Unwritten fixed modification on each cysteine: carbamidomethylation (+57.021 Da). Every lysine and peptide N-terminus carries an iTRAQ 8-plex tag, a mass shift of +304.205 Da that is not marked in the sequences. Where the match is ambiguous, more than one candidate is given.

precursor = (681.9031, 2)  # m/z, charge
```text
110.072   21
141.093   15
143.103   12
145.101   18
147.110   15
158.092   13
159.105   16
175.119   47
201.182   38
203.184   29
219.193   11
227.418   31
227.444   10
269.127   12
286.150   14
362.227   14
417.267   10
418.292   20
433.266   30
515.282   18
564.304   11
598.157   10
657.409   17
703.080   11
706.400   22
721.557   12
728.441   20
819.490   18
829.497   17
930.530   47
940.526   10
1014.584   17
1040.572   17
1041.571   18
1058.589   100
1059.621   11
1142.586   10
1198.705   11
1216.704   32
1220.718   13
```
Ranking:
1) QTTAILQQR	very high
Mods: only the fixed ones
Chemical formula: C51[13C]7H103N18[15N]O18
Share of listed intensity explained: 30%
Bond coverage: 6 of 8
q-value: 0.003
Peaks accounted for: y1 at 175.119; y5 at 657.409; y6 at 728.441; y7 at 829.497; y8 at 930.530; b1 at 433.266; b4 at 706.400; b5 at 819.490; y1-NH3 at 158.092; y2-NH3 at 286.150

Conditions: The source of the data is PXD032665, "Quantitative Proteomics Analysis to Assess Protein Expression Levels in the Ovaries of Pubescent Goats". The sample is from Capra hircus. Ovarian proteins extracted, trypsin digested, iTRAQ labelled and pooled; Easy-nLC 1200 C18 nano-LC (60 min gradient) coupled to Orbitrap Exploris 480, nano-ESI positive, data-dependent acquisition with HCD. The protease used was trypsin.